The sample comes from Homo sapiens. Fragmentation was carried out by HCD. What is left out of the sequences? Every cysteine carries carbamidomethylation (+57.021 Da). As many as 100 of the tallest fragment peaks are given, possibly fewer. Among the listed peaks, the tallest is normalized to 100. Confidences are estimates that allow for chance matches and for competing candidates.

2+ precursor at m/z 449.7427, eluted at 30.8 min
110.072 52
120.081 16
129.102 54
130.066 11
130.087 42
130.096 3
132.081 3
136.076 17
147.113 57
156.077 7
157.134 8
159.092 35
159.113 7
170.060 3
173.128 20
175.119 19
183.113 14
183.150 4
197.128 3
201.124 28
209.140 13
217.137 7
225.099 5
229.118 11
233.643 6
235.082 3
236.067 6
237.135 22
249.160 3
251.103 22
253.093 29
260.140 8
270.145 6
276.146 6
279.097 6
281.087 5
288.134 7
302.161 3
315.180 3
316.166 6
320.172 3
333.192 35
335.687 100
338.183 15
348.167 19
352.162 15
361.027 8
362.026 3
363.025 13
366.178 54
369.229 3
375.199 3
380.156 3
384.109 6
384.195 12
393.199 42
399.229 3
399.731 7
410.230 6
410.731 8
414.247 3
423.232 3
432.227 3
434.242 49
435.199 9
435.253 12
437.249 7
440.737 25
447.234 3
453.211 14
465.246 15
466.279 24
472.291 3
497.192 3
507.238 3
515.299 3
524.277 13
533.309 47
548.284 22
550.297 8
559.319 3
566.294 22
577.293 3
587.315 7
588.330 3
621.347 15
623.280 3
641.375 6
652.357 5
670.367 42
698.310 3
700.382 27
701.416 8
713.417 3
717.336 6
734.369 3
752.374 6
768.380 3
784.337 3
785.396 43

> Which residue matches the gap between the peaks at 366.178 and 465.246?
The distance between the peaks is 99.068, which fits the residue mass of valine (V), 99.068.

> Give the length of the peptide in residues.
Length: 7 residues.

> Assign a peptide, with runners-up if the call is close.
  LN[Deamidated]HVTWK: 99%

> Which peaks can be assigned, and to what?
110.072 imm H, 129.102 y1-H2O, 130.087 y1-NH3, 147.113 y1, 159.092 imm W, 201.124 a2, 209.140 internal HV-CO, 225.099 internal N[Deamidated]H-CO, 229.118 b2, 237.135 internal HV, 253.093 internal N[Deamidated]H, 260.140 internal TW-CO, 288.134 internal TW, 315.180 y2-H2O, 316.166 y2-NH3, 333.192 y2, 335.687 y5 2+, 338.183 a3, 348.167 b3-H2O, 352.162 internal N[Deamidated]HV, 366.178 b3, 384.195 y6-H2O 2+, 393.199 y6 2+, 434.242 y3, 437.249 a4, 440.737 precursor-H2O 2+, 447.234 b4-H2O, 453.211 internal N[Deamidated]HVT, 465.246 b4, 515.299 y4-H2O, 533.309 y4, 548.284 b5-H2O, 566.294 b5, 652.357 y5-H2O, 670.367 y5, 734.369 b6-H2O, 752.374 b6, 785.396 y6

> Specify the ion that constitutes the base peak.
m/z 335.687 = y5 2+; the last 5 residues (HVTWK), charge 2+.

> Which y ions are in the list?
y1, y2, y3, y4, y5 and y6.

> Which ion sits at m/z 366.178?
m/z 366.178 is labelled b3, which refers to the first 3 residues (LNH), charge 1+.

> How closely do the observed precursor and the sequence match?
Expected m/z 449.7427; deviation 0.0 ppm.